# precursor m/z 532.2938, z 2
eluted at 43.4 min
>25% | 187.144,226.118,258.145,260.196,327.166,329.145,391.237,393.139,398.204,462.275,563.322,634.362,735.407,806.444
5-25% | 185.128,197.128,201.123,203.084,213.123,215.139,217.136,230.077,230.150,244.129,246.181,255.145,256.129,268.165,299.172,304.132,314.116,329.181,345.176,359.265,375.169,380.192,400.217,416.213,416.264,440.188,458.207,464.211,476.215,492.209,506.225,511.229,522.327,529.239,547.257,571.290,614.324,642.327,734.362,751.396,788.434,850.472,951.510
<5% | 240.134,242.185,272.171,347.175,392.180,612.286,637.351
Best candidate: SGIATATAMLK, near certain
Modified residues: none
Formula: C45H82N12O15S
Theoretical neutral mass: 1062.5743 Da
Mass error: -1.2 ppm
Explained intensity: 48%
Bond coverage: 7 of 10
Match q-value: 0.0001
Protein match: Mitochondrial carrier protein (LMXM_02_0670, E9AJM9)
Organism: Leishmania mexicana
Measured neutral mass: 1062.573 Da
Residues whose order the peaks leave open: S1-I3, L10-K11
Fragment ions: int ATA-H2O at 226.118; a3 at 230.150; b3-H2O at 240.134; y2-H2O at 242.185; int ATA at 244.129; b3 at 258.145; y2 at 260.196; int TAM at 304.132; b4 at 329.181; int ATAT at 345.176; int ATAM at 375.169; y3 at 391.237; y4 at 462.275; y5 at 563.322; y6 at 634.362; y7 at 735.407; y8-H2O at 788.434; y8 at 806.444

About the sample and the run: The biological material was derived from Leishmania mexicana MHOM/GT/2001/U1103. Experimental condition: strain: MHOM/GT/2001/U1103 Cas9 T7; material: flagellar skeletons (axonemes) of promastigotes; genotype: parental (Cas9 T7); extract: detergent- and salt-insoluble flagellar skeleton fraction. The proteins had been digested by trypsin. Spectra were recorded on Q Exactive using HCD fragmentation.